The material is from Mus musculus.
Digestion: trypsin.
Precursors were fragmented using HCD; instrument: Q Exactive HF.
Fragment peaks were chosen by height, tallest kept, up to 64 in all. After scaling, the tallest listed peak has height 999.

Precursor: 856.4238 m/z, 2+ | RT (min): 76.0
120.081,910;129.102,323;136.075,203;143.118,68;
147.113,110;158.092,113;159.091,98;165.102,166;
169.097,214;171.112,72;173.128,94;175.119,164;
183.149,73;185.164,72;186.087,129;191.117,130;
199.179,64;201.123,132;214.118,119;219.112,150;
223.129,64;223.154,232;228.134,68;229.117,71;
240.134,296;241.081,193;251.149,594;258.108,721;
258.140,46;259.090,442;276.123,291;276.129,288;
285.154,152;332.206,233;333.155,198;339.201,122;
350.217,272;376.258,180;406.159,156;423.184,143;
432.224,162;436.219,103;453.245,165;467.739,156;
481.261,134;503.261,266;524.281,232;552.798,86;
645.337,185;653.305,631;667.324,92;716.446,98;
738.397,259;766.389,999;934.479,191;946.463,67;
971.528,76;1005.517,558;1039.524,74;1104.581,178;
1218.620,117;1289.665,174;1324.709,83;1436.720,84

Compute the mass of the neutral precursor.
The expression (m/z − 1.00728) × 2 evaluates to 1710.833 Da.

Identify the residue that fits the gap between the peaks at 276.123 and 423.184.
That is a gap of 147.061, so it matches phenylalanine (F) (residue mass 147.068).

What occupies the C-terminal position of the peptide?
Glutamate, E.

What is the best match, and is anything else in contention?
HLVMGDIPAAVNAFQE
Conf.: 0.99

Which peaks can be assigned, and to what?
y2 = 276.123 | y3 = 423.184 | y9 = 946.463 | b2 = 251.149 | b3 = 350.217 | b4 = 481.261 | b6 = 653.305 | b7 = 766.389 | b8^2 = 432.224 | b9 = 934.479 | b9^2 = 467.739 | b10 = 1005.517 | b10^2 = 503.261 | b11 = 1104.581 | b11^2 = 552.798 | b12 = 1218.620 | b13 = 1289.665 | b13^2 = 645.337 | b14 = 1436.720 | y2-18 = 258.108 | y2-17 = 259.090 | y3-17 = 406.159 | b3-18 = 332.206 | a2 = 223.154 | a7 = 738.397 | int(AV-28) = 143.118 | int(NA-28) = 158.092 | int(PA) = 169.097 | int(AV) = 171.112 | int(NA) = 186.087 | int(AF-28) = 191.117 | int(DI-28) = 201.123 | int(VN) = 214.118 | int(AF) = 219.112 | int(DI) = 229.117 | int(PAA) = 240.134 | int(AVN) = 285.154 | int(NAF) = 333.155 | int(PAAV) = 339.201 | int(PAAVN) = 453.245 | int(PAAVNA) = 524.281 | imm. F = 120.081

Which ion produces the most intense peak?
m/z 766.389 is labelled b7, which refers to the first 7 residues (HLVMGDI), charge 1+.

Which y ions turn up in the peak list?
y2, y3 and y9.

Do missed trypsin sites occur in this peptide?
Zero.

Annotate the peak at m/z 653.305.
m/z 653.305 represents b6, namely the first 6 residues (HLVMGD), charge 1+.